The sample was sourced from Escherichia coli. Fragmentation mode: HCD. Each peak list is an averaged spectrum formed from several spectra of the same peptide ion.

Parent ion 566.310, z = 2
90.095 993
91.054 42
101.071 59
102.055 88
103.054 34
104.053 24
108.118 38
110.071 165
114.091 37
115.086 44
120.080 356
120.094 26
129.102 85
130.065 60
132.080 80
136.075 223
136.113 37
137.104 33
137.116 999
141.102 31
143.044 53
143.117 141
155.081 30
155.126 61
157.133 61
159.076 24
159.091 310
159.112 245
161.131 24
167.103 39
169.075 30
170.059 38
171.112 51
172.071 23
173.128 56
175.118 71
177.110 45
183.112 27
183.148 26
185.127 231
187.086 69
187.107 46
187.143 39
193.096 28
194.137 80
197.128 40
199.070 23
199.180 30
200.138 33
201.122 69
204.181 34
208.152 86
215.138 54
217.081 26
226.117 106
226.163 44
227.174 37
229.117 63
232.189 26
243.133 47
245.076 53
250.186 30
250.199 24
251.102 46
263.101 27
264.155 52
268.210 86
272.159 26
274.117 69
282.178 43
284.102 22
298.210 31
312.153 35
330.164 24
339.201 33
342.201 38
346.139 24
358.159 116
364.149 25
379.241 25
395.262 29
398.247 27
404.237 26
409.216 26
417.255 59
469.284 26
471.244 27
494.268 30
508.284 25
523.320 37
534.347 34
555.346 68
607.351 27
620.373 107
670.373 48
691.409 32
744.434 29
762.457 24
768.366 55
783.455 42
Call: SVFDTLATAAK[Label:13C(6)15N(2)] - very likely
Modifications: a heavy SILAC label on K11
Elemental formula: C44[13C]6H82N10[15N]2O17
Calculated monoisotopic mass: 1130.6063 Da
Cleavages seen: 5 of 10
Protein: L-asparaginase 2 (ansB, P00805)
Position in protein: 274-284
Protein's organism: Escherichia coli
Fragment matches: y(1)-18 (137.12) | immonium F (120.08) | a(2) (159.11) | y(2)-18 (208.15) | y(1) (155.13) | b(2) (187.11) | y(2) (226.16) | y(4) (398.25) | y(5) (469.28)